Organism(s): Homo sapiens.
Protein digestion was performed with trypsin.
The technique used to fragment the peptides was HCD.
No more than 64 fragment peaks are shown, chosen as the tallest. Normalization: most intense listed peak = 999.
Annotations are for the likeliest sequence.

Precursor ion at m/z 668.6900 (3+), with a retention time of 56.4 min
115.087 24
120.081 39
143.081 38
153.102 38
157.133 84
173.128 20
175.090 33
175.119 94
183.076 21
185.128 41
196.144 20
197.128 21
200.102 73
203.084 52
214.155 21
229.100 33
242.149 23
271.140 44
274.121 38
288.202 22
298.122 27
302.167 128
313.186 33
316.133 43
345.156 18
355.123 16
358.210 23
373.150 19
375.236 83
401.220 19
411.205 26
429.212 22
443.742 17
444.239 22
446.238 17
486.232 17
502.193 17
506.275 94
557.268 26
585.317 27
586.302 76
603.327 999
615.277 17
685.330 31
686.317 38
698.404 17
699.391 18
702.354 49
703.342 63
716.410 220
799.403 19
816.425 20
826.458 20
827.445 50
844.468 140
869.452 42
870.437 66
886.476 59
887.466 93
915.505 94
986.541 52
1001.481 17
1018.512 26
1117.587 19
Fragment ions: 175.119 = y1 +R, 288.202 = y2 +I, 375.236 = y3 +S, 506.275 = y4 +M, 603.327 = y5 +P, 302.167 = y5^2, 716.410 = y6 +L, 844.468 = y7 +Q, 915.505 = y8 +A, 986.541 = y9 +A, 1117.587 = y10 +M, 185.128 = b2 +AL, 313.186 = b3 +Q, 702.354 = b6 +QNF, 886.476 = b8 +LA, 358.210 = y3-NH3, 585.317 = y5-H2O, 586.302 = y5-NH3, 698.404 = y6-H2O, 699.391 = y6-NH3, 826.458 = y7-H2O, 827.445 = y7-NH3, 685.330 = b6-NH3, 869.452 = b8-NH3, 157.133 = a2, 115.087 = int. AA-CO, 143.081 = int. AA, 175.090 = int. AM-CO, 200.102 = int. AQ, 203.084 = int. AM, 214.155 = int. LQ-CO, 229.100 = int. PM, 242.149 = int. LQ, 271.140 = int. AAQ, 274.121 = int. AMA, 298.122 = int. PMS-H2O, 316.133 = int. PMS, 345.156 = int. AMAA, 429.212 = int. LPMS, 446.238 = int. NFLA, 120.081 = immonium F
Ranking:
  ALQQNFLAMAAQLPMSIR as its M+1 isotope | low
  ALQQ(+0.98)NFLAMAAQLPMSIR | very low
  ALQQN(+0.98)FLAMAAQLPMSIR | very low
Protein match: AT-rich interactive domain-containing protein 3A (ARID3A, Q99856) | Neutral mass: 2003.048 Da (M+1 peak)